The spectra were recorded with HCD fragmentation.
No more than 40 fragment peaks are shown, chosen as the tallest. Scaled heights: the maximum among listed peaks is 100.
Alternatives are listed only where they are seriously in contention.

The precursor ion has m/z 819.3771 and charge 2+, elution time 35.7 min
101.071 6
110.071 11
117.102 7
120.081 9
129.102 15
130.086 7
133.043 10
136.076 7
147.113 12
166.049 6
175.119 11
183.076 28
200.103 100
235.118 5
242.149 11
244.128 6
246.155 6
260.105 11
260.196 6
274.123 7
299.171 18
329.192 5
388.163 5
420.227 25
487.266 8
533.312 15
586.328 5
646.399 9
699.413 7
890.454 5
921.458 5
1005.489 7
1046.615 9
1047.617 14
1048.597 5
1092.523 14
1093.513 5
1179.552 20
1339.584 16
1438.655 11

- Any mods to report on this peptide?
  Yes. Modification list: carbamidomethylation on C4 and carbamidomethylation on C12.

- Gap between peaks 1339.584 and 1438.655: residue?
  For a gap of 99.071, the match is valine (V), with residue mass 99.068.

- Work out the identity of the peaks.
  147.113 (y1) | 260.196 (y2) | 420.227 (y3) | 533.312 (y4) | 646.399 (y5) | 1005.489 (y8) | 1092.523 (y9) | 1179.552 (y10) | 1339.584 (y11) | 1438.655 (y12) | 200.103 (b2) | 299.171 (b3) | 129.102 (y1-H2O) | 130.086 (y1-NH3) | 183.076 (b2-NH3) | 260.105 (internal-VC(+57.02)) | 274.123 (internal-LC(+57.02)) | 388.163 (internal-QVC(+57.02)) | 101.071 (immonium Q) | 133.043 (immonium C(cam))

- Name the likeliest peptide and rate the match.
  AQVC(+57.02)SSDEDILC(+57.02)LK
Est. probability: 99%

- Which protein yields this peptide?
  Transcription elongation factor SPT6 (SUPT6H, Q7KZ85), residues 928 to 941.

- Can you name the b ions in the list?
  b2 and b3.

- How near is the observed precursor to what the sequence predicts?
  The m/z calculates to 819.3791, so the error is -2.4 ppm.

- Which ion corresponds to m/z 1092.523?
  Assignment for m/z 1092.523: y9, i.e. the last 9 residues (SDEDILCLK), charge 1+.